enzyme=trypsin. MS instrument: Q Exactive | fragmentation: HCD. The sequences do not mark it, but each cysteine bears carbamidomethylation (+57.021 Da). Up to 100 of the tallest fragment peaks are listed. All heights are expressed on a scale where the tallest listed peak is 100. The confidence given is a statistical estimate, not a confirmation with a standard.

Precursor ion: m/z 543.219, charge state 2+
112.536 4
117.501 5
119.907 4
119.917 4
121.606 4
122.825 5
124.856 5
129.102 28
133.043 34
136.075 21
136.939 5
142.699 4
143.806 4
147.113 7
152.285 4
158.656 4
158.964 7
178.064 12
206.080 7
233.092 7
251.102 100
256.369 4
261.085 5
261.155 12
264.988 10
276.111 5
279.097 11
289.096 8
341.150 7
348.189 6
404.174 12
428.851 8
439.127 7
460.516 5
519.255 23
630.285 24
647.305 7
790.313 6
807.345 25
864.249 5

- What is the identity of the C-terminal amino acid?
  Lysine [K].

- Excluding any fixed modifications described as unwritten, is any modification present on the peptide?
  No reportable modification.

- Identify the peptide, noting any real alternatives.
  1. DYCQGNSNK - high, 99%

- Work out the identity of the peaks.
  * 129.102 = y1-18
* 133.043 = immonium C(cam)
* 136.075 = immonium Y
* 147.113 = y1
* 251.102 = a2
* 261.085 = b2-18
* 261.155 = y2
* 279.097 = b2
* 289.096 = int CQ
* 348.189 = y3
* 404.174 = y7^2
* 439.127 = b3
* 519.255 = y5
* 630.285 = y6-17
* 647.305 = y6
* 790.313 = y7-17
* 807.345 = y7

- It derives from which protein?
  Protein AMBP (AMBP, B5XD04), residues 324 to 332.

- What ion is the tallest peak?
  For m/z 251.102, the assignment is a2: the first 2 residues (DY), charge 1+, minus CO.

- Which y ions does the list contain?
  y1, y2, y3, y5, y6 and y7.